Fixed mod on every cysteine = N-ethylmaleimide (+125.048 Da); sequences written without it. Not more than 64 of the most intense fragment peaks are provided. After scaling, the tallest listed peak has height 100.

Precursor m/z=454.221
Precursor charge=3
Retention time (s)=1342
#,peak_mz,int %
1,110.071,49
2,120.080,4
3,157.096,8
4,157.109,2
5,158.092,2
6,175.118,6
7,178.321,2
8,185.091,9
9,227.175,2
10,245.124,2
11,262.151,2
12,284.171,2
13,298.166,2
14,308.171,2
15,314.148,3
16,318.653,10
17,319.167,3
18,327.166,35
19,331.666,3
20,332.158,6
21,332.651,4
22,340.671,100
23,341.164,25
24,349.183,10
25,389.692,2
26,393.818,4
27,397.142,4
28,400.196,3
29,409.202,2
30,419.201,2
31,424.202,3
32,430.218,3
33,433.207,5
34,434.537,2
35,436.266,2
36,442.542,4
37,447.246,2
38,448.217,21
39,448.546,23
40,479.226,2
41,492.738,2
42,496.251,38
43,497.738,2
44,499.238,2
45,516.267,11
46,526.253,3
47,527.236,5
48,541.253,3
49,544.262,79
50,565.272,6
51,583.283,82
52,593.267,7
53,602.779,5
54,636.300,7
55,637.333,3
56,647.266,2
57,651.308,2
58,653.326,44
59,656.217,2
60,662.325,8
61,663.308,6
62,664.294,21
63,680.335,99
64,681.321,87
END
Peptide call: RWSNHPSFSSR, 0.99
Modifications: none
Molecular formula: C59H85N21O17
Monoisotopic mass: 1359.6432 Da
Intensity explained: 88%
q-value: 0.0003
Order taken from the database: W2-S3
Fragment annotation: 340.671 y6 2+; 680.335 y6; 681.321 b5; 583.283 y5; 544.262 b4; 110.071 immonium H; 653.326 a5; 496.251 y4; 341.164 b5 2+; 448.546 parent-NH3 3+; 448.217 parent-H2O 3+; 664.294 b5-NH3; 516.267 a4; 349.183 y3; 185.091 internal-PS; 662.325 y6-H2O; 157.096 internal-PS-CO; 565.272 y5-H2O; 332.158 y3-NH3; 175.118 y1; 663.308 b5-H2O; 602.779 y10 2+; 433.207 b7 2+; 527.236 b4-NH3; 332.651 b5-NH3 2+; 120.080 immonium F; 424.202 b7-H2O 2+; 331.666 y6-H2O 2+; 430.218 b3; 541.253 b9-H2O 2+; 526.253 b4-H2O; 400.196 y7-H2O 2+; 409.202 y7 2+; 245.124 y2-NH3; 262.151 y2; 497.738 b8-H2O 2+; 157.109 y1-H2O; 158.092 y1-NH3; 479.226 y4-NH3; 389.692 b6 2+

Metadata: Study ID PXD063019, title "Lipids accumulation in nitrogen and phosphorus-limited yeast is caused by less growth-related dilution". The study's record names Yarrowia lipolytica and Rhodotorula toruloides. The proteins had been digested by trypsin. Fragmentation | HCD.